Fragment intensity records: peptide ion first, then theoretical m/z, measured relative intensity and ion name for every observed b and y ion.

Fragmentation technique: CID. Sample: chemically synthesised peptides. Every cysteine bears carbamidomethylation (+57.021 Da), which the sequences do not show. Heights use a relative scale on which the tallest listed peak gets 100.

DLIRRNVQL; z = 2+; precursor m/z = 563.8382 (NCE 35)
229.12	2	b2
260.16	1	y2
315.19	1	y5++
327.71	1	b5++
342.20	1	b3
359.23	1	y3
384.73	6	b6++
393.24	2	y6++
434.26	6	b7++
449.78	20	y7++
498.29	12	b8++
498.30	12	b4
506.32	100	y8++
629.37	2	y5
654.40	1	b5
768.45	3	b6
785.47	1	y6
867.52	1	b7
898.56	1	y7
995.57	1	b8

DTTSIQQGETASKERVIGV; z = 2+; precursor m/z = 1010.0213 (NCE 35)
288.19	1	y3
318.13	1	b3
387.26	10	y4
405.16	2	b4
518.25	4	b5
530.31	1	y10++
543.36	19	y5
594.83	1	y11++
623.34	2	y12++
646.30	6	b6
672.40	23	y6
674.32	1	b13++
687.37	3	y13++
751.40	12	y14++
774.36	7	b7
800.50	22	y7
807.94	21	y15++
816.89	45	b15++
831.38	4	b8
851.46	26	y16++
866.43	42	b16++
887.53	46	y8
901.98	23	y17++
922.97	63	b17++
951.48	20	b18++
952.51	100	y18++
958.57	31	y9
960.43	29	b9
1059.62	49	y10
1061.47	5	b10
1132.51	5	b11
1188.66	13	y11
1219.54	3	b12
1245.68	85	y12
1347.64	1	b13
1373.74	39	y13
1476.68	10	b14
1501.80	36	y14
1614.88	5	y15
1632.78	1	b15
1701.91	3	y16
1731.85	1	b16
1802.96	1	y17
1901.96	1	b18

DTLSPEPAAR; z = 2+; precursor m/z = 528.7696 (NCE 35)
175.12	1	y1
217.08	5	b2
246.16	1	y2
272.15	1	y5++
317.19	1	y3
320.67	8	y6++
330.17	8	b3
364.19	3	y7++
414.25	7	y4
417.20	63	b4
420.73	12	y8++
471.26	1	y9++
543.29	1	y5
640.34	100	y6
643.29	3	b6
727.37	36	y7
740.35	1	b7
811.38	1	b8
840.46	8	y8
882.42	2	b9

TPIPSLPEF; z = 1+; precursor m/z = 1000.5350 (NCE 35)
295.13	1	y2
312.19	3	b3
392.18	36	y3
409.24	1	b4
496.28	6	b5
505.27	8	y4
592.30	2	y5
609.36	63	b6
689.35	100	y6
706.41	1	b7
802.43	16	y7
835.46	11	b8
899.49	2	y8

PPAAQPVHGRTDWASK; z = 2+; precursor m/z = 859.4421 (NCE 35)
266.15	3	b3
305.18	1	y3
337.19	12	b4
399.72	1	b8++
428.23	2	b9++
465.25	26	b5
491.26	43	y4
506.28	2	b10++
529.26	2	y9++
562.30	2	b6
606.29	8	y5
614.32	37	b12++
627.32	3	y11++
661.37	12	b7
691.35	9	y12++
707.34	15	y6
707.35	15	b13++
726.87	9	y13++
742.87	38	b14++
762.39	34	y14++
786.39	44	b15++
798.43	23	b8
810.92	80	y15++
863.44	1	y7
920.46	22	y8
1011.55	5	b10
1057.52	24	y9
1112.60	4	b11
1156.59	5	y10
1227.62	77	b12
1253.64	100	y11
1381.70	8	y12
1413.70	5	b13
1452.73	8	y13
1484.74	4	b14
1523.77	7	y14
1571.77	3	b15
1620.82	2	y15

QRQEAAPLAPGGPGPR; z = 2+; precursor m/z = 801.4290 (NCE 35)
272.17	5	y2
285.17	5	b2
329.19	3	y3
411.24	5	y9++
413.23	5	b3
426.25	12	y4
459.76	6	y10++
483.26	9	b9++
483.27	9	y5
495.28	6	y11++
540.29	9	y6
542.27	28	b4
560.30	7	b11++
595.32	7	y13++
613.31	15	b5
637.34	42	b13++
637.34	42	y7
659.35	29	y14++
684.34	20	b6
708.38	26	y8
714.37	14	b15++
737.40	100	y15++
781.40	21	b7
821.46	10	y9
894.48	16	b8
918.52	62	y10
965.52	31	b9
989.55	28	y11
1060.59	41	y12
1062.57	5	b10
1119.59	7	b11
1176.61	10	b12
1189.63	10	y13
1273.66	3	b13
1317.69	24	y14
1330.69	6	b14
1427.74	5	b15
1473.79	16	y15

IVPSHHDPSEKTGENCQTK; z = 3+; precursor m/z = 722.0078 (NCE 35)
213.16	1	b2
248.16	1	y2
268.63	1	y4++
310.21	1	b3
325.65	1	y5++
376.22	1	y3
390.17	1	y6++
397.24	1	b4
442.22	1	b8++
469.21	2	y8++
533.25	1	y9++
534.30	2	b5
536.25	1	y4
597.77	1	y10++
614.31	4	b11++
641.29	2	y11++
664.83	3	b12++
689.82	100	y12++
693.34	5	b13++
747.33	2	y13++
757.87	1	b14++
779.34	2	y6
786.39	27	b7
814.89	2	b15++
815.86	6	y14++
836.36	3	y7
884.39	3	y15++
894.90	1	b16++
927.91	2	y16++
937.40	4	y8
976.43	59	y17++
1009.46	2	b18++
1025.97	1	y18++
1099.52	1	b10
1328.66	1	b12
1378.63	2	y12

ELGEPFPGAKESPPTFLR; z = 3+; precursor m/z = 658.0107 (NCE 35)
218.14	1	y3++
243.13	1	b2
268.66	1	y4++
288.20	1	y2
300.16	1	b3
317.19	1	y5++
365.72	5	y6++
409.23	1	y7++
429.20	2	b4
435.27	1	y3
513.77	1	b10++
526.25	1	b5
536.32	1	y4
537.80	1	y9++
573.32	1	y10++
601.83	1	y11++
621.80	1	b12++
633.37	3	y5
650.36	11	y12++
670.33	1	b13++
673.32	1	b6
718.86	1	b14++
723.89	1	y13++
730.42	6	y6
769.38	1	b15++
770.37	1	b7
772.42	100	y14++
817.46	1	y7
827.39	1	b8
836.94	1	y15++
865.45	16	y16++
898.43	1	b9
899.46	1	b17++
921.99	1	y17++
946.50	1	y8
1026.53	1	b10
1074.59	1	y9
1145.63	1	y10
1155.57	1	b11
1202.65	1	y11
1242.60	1	b12
1299.71	1	y12